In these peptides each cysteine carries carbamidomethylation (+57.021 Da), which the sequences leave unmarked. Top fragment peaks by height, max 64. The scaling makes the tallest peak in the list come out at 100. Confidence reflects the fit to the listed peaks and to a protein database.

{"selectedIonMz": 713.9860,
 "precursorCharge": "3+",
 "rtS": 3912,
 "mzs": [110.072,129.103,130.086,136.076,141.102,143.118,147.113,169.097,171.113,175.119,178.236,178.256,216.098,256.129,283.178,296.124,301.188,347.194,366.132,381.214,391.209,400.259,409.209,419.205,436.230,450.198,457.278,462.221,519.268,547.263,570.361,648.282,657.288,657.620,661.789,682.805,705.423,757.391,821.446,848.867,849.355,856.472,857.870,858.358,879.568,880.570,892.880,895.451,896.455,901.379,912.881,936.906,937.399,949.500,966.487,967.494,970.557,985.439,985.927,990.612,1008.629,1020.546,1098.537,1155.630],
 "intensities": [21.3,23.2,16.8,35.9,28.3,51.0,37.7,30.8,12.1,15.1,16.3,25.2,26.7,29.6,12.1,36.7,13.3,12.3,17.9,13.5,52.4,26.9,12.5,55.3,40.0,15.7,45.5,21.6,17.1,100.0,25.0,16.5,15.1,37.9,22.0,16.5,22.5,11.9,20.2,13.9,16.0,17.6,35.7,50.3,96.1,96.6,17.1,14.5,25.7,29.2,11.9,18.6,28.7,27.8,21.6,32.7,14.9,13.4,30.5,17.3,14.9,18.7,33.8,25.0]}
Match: GLPASPGAASGQVVFDADDAEK, carrying a calcium ion in place of two protons (+37.947 Da) at an undetermined site 0.40; alternatively something else 0.60
Observed mass: 2138.936 Da
Identified fragments: 129.103 y1-H2O, 130.086 y1-NH3, 143.118 a2, 147.113 y1, 171.113 b2, 347.194 y3, 462.221 y4, 648.282 y6, 657.288 y20^3, 848.867 y17-H2O^2, 849.355 y17-NH3^2, 857.870 y17^2, 892.880 y18-NH3^2, 901.379 y18^2, 936.906 y19^2, 985.439 y20^2

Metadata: Species sampled: Moorella thermoacetica ATCC 39073. Experimental condition: strain: ATCC 39073. Proteins were subjected to digestion with trypsin. Spectra were recorded on Orbitrap Fusion Lumos using HCD fragmentation.